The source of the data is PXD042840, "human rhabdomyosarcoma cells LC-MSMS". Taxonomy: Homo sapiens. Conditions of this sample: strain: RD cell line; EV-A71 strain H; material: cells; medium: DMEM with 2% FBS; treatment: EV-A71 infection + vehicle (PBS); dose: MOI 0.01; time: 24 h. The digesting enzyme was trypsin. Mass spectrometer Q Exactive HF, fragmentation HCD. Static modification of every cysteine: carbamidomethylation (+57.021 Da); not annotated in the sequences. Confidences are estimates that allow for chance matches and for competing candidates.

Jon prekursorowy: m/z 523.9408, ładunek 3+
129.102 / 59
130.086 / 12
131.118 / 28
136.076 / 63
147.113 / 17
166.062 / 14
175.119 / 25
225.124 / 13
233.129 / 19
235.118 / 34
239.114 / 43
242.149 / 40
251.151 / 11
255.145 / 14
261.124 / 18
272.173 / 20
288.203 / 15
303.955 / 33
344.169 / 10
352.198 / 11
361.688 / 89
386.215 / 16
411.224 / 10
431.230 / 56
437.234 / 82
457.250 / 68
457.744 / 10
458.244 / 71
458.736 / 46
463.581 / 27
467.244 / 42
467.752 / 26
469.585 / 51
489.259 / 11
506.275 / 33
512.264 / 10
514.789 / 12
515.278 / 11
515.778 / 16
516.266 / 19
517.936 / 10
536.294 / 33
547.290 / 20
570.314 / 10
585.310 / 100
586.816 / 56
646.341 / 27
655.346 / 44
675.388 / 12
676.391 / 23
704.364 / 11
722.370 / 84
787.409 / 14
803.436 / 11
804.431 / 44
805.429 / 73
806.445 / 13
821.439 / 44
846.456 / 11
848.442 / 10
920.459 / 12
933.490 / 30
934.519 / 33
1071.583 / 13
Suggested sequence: YPHTHLVHQANPR
Confidence: 0.99
Mods: none
Elemental formula: C70H104N24O18
Theoretical neutral mass: 1568.7960 Da
Matched intensity: 53%
Backbone bonds with an ion: 12 of 12
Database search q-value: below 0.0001
Source protein: Growth/differentiation factor 8 (MSTN, O14793)
Protein positions: 321-333
Organism: Homo sapiens
Measured neutral mass: 1568.801 Da
Residues the ladder does not order: none
What each peak is:
175.12 → y(1) +R
272.17 → y(2) +P
386.22 → y(3) +N
457.25 → y(4) +A
585.31 → y(5) +Q
722.37 → y(6) +H
361.69 → y(6)^2
821.44 → y(7) +V
411.22 → y(7)^2
934.52 → y(8) +L
1071.58 → y(9) +H
536.29 → y(9)^2
586.82 → y(10)^2 +T
655.35 → y(11)^2 +H
437.23 → y(11)^3
469.59 → y(12)^3 +P
261.12 → b(2) +YP
848.44 → b(7)
255.15 → y(2)-NH3
646.34 → y(11)-H2O^2
233.13 → a(2)
517.94 → parent-H2O^3
235.12 → internal-PH
239.11 → internal-HT
251.15 → internal-HL
352.20 → internal-THL
489.26 → internal-HTHL
136.08 → imm Y